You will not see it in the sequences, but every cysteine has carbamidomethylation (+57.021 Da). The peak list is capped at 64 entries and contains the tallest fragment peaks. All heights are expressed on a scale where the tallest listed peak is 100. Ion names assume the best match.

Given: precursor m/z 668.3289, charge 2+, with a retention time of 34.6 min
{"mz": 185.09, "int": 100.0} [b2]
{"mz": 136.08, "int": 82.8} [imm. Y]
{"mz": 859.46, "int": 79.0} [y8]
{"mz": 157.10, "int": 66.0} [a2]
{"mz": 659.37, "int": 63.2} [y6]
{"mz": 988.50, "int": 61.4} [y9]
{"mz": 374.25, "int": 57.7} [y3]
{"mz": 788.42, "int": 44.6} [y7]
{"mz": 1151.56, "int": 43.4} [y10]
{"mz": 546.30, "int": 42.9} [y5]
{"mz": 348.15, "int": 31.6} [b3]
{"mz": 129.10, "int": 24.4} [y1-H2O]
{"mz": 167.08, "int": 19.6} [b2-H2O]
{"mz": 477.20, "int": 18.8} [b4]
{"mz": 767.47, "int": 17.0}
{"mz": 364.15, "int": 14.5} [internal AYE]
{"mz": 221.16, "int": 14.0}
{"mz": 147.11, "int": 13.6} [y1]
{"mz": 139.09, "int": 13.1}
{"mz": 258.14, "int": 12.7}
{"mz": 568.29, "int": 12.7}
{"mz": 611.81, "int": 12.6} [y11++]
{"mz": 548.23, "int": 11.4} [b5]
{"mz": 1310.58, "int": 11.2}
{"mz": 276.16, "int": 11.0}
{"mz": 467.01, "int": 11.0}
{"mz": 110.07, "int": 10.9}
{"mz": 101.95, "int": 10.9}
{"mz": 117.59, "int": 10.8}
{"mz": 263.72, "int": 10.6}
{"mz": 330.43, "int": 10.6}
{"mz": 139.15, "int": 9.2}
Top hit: [Acetyl]-AAYEAELGDARK
Chance of being right: 85%
Mods: acetylation on the N-terminus; Formula: C57H90N16O21; Calculated mass: 1334.6466 Da; Explained intensity: 83%; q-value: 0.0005; Species: Homo sapiens; Neutral mass: 1334.643 Da; Residues the ladder does not order: G8-D9, A10-R11

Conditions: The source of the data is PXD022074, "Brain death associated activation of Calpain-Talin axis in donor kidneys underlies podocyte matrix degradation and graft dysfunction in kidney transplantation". The specimen is from Homo sapiens. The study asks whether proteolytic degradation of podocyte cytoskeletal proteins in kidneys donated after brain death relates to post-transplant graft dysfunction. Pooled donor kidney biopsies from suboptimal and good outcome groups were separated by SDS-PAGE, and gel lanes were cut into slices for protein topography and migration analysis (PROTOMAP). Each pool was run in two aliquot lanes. Digested with trypsin. Run on Q Exactive HF.